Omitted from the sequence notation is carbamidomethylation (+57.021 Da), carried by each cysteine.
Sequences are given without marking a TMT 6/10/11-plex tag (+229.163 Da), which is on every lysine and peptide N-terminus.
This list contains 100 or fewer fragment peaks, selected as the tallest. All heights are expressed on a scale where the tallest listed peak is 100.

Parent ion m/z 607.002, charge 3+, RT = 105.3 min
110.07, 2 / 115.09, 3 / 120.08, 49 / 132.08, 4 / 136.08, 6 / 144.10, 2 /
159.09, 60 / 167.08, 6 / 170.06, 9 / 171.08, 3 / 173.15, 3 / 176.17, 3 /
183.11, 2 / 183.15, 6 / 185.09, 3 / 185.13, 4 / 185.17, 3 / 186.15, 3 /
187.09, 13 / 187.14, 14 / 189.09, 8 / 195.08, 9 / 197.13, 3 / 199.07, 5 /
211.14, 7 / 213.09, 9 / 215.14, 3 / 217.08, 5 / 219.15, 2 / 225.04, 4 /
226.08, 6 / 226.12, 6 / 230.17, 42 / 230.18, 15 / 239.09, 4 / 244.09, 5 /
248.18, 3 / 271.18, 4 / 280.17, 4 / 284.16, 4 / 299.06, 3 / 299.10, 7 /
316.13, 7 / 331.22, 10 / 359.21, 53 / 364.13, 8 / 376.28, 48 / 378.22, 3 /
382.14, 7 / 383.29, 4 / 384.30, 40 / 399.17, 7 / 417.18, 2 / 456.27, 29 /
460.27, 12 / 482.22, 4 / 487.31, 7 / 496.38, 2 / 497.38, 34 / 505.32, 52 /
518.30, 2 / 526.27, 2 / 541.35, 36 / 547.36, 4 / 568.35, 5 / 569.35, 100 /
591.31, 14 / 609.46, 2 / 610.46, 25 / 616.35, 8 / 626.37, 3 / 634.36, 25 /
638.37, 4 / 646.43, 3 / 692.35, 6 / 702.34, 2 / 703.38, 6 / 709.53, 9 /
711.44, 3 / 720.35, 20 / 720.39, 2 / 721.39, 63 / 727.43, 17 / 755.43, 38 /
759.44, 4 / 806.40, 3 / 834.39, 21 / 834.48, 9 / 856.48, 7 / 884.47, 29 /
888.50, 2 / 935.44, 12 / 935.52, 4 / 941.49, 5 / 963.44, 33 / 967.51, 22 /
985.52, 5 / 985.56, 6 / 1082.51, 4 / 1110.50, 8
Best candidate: EPIWETLSEEK [99%]
Monoisotopic mass: 1817.9817 Da
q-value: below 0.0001
Protein's organism: Homo sapiens
Labelled peaks:
b3+ 569.35
y4+ 721.39
imm W 159.09
b1+ 359.21
y2+ 505.32
y1+ 376.28
whole tag 230.17
b4+ 755.43
a3+ 541.35
b2+ 456.27
b5+ 884.47
y3+ 634.36
b6-H2O+ 967.51
a4+ 727.43
internal TL-CO 187.14
a1+ 331.22
y5+ 834.48
y3-H2O+ 616.35
internal SE-CO 189.09
a5+ 856.48
y2-H2O+ 487.31
internal PI 211.14
internal WE 316.13
internal WET-H2O 399.17
internal PI-CO 183.15
y4-H2O+ 703.38
internal SE 217.08
b6+ 985.52
internal SE-H2O 199.07
y6+ 935.52
internal TL 215.14
internal TL-H2O 197.13
internal WET 417.18
internal PIWE 526.27

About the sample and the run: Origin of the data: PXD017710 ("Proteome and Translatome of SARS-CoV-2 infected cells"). The sample analysed here came from Homo sapiens. Sample conditions: run type: fraction series; material: cells; fraction: 3. The digestion used trypsin. Fragmentation was carried out by HCD, with Q Exactive HF as the instrument.